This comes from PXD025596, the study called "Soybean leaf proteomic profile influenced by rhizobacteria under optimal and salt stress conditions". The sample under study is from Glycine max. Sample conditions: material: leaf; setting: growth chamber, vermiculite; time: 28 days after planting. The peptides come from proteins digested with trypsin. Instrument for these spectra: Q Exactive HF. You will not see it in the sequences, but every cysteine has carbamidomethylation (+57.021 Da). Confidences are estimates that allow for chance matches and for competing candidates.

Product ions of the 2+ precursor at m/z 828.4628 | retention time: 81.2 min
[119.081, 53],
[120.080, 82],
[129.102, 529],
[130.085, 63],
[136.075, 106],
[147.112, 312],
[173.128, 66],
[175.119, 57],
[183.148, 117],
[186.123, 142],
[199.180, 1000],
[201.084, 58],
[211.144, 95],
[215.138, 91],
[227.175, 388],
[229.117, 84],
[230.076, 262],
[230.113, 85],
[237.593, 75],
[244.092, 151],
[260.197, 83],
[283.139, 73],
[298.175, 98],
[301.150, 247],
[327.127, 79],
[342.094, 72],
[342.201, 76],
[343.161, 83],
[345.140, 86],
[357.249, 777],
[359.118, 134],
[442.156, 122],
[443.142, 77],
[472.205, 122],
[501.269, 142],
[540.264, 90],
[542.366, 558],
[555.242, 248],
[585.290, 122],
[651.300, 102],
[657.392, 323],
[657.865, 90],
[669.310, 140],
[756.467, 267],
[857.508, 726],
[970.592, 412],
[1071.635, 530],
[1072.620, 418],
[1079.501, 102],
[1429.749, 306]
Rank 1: ILDNETITVDGKPIK (99%)
Chemical formula: C73H126N18O25
Theoretical neutral mass: 1654.9142 Da
Precursor error: -1.9 ppm
Bonds covered: 11 of 14
Fragment matches:
| m/z | ion |
|---|---|
| 147.112 | y1 |
| 260.197 | y2 |
| 357.249 | y3 |
| 542.366 | y5 |
| 657.392 | y6 |
| 756.467 | y7 |
| 857.508 | y8 |
| 970.592 | y9 |
| 1071.635 | y10 |
| 657.865 | y12(2+) |
| 1429.749 | y13 |
| 227.175 | b2 |
| 342.201 | b3 |
| 585.290 | b5 |
| 129.102 | y1-18 |
| 130.085 | y1-17 |
| 669.310 | b6-17 |
| 199.180 | a2 |
| 183.148 | int. PI-28 |
| 186.123 | int. GK |
| 211.144 | int. PI |
| 215.138 | int. TI |
| 229.117 | int. LD |
| 230.076 | int. DN |
| 244.092 | int. NE |
| 301.150 | int. DGK |
| 327.127 | int. NET-18 |
| 343.161 | int. LDN |
| 345.140 | int. NET |
| 359.118 | int. DNE |
| 472.205 | int. LDNE |